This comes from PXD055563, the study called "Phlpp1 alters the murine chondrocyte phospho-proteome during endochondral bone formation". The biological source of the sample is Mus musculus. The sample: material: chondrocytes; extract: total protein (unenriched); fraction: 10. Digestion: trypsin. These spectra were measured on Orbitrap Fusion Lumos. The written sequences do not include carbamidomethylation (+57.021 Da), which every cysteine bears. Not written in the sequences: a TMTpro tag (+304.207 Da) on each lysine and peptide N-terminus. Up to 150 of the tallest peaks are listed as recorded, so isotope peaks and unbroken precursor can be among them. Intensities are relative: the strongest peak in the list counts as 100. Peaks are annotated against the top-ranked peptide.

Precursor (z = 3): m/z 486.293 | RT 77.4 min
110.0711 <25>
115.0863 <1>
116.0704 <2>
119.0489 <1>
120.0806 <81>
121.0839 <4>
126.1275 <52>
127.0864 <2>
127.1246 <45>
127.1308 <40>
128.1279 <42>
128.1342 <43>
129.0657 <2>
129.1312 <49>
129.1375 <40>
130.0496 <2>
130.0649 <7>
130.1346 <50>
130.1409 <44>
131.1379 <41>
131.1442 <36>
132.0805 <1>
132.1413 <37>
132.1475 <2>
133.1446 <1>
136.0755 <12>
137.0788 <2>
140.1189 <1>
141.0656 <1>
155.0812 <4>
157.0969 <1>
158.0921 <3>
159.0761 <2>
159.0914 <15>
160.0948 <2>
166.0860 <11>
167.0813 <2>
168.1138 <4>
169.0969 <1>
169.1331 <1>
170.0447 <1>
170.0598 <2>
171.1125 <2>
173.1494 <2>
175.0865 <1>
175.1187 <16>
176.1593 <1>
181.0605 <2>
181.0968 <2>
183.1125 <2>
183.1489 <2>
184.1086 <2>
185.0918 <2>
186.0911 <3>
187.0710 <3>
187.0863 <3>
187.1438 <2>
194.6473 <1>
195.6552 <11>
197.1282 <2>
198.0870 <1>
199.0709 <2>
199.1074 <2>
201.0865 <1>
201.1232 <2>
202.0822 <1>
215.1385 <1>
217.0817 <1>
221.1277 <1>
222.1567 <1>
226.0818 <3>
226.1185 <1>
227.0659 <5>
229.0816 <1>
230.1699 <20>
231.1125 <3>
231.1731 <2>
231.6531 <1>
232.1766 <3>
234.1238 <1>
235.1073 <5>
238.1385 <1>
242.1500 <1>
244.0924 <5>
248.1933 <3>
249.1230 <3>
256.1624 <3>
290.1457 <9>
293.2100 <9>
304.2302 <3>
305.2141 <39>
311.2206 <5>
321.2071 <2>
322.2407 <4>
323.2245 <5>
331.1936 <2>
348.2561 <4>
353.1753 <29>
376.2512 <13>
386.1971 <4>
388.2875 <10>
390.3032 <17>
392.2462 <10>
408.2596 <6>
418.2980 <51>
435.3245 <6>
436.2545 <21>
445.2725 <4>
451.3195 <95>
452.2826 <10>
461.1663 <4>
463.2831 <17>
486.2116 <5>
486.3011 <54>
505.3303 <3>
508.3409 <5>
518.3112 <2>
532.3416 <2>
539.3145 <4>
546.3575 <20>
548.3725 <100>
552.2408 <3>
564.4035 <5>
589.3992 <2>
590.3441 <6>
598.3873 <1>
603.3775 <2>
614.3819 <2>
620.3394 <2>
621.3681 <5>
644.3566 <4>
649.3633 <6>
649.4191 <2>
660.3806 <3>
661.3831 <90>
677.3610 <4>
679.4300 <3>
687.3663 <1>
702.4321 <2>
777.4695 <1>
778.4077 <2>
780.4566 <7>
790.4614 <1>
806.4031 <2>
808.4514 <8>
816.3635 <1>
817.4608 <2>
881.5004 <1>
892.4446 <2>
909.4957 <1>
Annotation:
ion	m/z
imm F	120.0806
imm F+i	121.0839
reporter	126.1275
reporter	127.1246
reporter	127.1308
reporter	128.1279
reporter	128.1342
reporter	129.1312
reporter	129.1375
reporter	130.1346
reporter	130.1409
reporter	131.1379
reporter	131.1442
reporter	132.1413
reporter	132.1475
reporter	133.1446
internal TP-CO	171.1125
internal TP-H2O	181.0968
internal TP	199.1074
internal FT-CO	221.1277
internal FT-H2O	231.1125
internal QD	244.0924
internal FT	249.1230
cleaved tag	305.2141
a1	390.3032
b1	418.2980
y1	451.3195
b2	546.3575
y2	548.3725
b3-NH3	644.3566
y3	649.4191
b3	661.3831
a4	780.4566
b4	808.4514
a5	881.5004
b5	909.4957
Putative peptide: IQDFTPK
Confidence: confident, 99%
Alternatives: none
Modifications: only the fixed ones
Chemical formula: C55[13C]14H111N11[15N]4O18
Cleavages seen: 6 of 6
Protein's organism: Mus musculus
Neutral mass: 1455.857 Da
Residues the ladder does not order: none